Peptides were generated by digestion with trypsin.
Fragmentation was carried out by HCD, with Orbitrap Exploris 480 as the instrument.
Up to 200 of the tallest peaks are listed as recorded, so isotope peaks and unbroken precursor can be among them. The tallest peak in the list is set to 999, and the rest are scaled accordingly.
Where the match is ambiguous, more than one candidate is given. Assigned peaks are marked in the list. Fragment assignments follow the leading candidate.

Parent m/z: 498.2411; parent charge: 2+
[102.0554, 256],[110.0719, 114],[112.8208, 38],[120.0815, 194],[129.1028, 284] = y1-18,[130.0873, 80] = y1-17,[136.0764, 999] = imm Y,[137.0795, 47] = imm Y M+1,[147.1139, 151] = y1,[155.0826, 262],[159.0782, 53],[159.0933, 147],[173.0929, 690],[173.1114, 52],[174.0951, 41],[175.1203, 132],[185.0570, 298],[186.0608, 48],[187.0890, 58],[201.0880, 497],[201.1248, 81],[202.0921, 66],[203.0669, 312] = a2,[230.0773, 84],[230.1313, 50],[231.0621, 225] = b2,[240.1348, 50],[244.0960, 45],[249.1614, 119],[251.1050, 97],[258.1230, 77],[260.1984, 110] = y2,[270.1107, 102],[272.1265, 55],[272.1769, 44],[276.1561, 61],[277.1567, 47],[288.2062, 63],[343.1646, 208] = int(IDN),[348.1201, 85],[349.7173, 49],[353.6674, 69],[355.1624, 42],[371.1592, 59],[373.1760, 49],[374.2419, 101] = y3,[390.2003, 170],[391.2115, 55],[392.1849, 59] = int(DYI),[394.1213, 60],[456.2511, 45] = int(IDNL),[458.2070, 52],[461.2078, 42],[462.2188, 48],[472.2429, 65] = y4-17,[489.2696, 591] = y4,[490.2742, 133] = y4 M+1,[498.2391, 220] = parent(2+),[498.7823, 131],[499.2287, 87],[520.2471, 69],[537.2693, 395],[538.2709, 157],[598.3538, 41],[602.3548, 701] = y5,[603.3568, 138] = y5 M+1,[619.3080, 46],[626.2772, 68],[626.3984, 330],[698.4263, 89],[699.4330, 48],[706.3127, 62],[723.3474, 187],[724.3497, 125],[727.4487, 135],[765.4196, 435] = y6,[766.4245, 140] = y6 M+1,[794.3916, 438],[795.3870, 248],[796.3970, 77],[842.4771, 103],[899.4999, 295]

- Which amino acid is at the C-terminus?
  That is lysine (K).

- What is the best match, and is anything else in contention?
  DDYIDNLK
Conf.: 99%

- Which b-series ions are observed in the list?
  b2.

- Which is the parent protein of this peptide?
  Phosphate uptake regulator PhoU (C3Y92_05230, A0A4P6HJB1, Solidesulfovibrio carbinolicus), residues 44 to 51; it is shared, with other genes numbering 1.

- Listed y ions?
  y1, y2, y3, y4, y5 and y6.